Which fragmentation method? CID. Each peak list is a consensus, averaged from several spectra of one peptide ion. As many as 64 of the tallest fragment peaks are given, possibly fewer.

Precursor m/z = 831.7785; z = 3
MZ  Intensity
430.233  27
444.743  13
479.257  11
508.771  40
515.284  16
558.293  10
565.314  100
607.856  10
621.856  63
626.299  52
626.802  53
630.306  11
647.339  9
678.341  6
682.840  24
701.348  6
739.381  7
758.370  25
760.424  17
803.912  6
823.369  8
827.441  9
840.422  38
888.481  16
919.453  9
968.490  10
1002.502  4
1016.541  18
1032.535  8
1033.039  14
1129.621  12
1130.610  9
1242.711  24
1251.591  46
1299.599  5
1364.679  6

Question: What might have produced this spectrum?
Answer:
1. HIVEPALQQLLPADQPGQQPASR - high

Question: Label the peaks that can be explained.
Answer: y4 at 430.233, b8^2 at 444.743, b4 at 479.257, b9^2 at 508.771, y5 at 558.293, b10^2 at 565.314, b11^2 at 621.856, y12^2 at 626.299, y12^2+i at 626.802, b6 at 647.339, y13^2 at 682.840, y14^2 at 739.381, b7 at 760.424, b15^2 at 827.441, y8 at 840.422, b8 at 888.481, b9 at 1016.541, b19^2 at 1032.535, b19^2+i at 1033.039, b10 at 1129.621, b10+i at 1130.610, b11 at 1242.711, y12 at 1251.591, y13 at 1364.679

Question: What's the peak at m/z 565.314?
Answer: The signal at m/z 565.314 corresponds to b10^2, namely the first 10 residues (HIVEPALQQL), charge 2+.